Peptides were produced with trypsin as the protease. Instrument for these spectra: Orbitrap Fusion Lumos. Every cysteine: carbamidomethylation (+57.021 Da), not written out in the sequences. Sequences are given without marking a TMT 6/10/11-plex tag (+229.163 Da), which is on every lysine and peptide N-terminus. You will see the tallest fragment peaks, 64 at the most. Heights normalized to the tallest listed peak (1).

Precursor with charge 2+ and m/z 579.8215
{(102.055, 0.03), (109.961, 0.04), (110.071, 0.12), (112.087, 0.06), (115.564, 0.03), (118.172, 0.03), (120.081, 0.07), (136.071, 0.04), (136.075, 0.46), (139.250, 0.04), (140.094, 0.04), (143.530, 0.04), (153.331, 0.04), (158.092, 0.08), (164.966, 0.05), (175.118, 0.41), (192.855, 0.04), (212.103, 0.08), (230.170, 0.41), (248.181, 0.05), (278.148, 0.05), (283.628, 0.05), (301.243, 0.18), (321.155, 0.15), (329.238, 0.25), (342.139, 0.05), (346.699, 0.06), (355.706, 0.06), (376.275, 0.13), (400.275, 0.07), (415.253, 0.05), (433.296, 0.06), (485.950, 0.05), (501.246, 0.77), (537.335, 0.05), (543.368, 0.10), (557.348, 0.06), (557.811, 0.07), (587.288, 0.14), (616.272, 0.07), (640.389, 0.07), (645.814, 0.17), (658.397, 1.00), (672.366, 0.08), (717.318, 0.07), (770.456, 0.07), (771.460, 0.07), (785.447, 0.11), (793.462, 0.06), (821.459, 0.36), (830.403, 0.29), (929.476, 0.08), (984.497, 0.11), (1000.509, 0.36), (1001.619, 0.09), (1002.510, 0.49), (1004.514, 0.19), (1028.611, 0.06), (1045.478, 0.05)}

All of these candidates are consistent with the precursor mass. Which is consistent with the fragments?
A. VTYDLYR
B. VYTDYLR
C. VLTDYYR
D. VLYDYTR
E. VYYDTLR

C = VLTDYYR. The b and y ion matches total 4 for A, 3 for B, 9 for C, 4 for D and 3 for E.

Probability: 0.99
Explained peaks: 112.09 immonium R-NH3, 136.08 immonium Y, 158.09 y1-NH3, 175.12 y1, 230.17 cleaved tag, 301.24 a1, 321.16 y2-NH3, 329.24 b1, 501.25 y3, 543.37 b3, 616.27 y4, 640.39 b4-H2O, 658.40 b4, 717.32 y5, 793.46 a5, 821.46 b5, 830.40 y6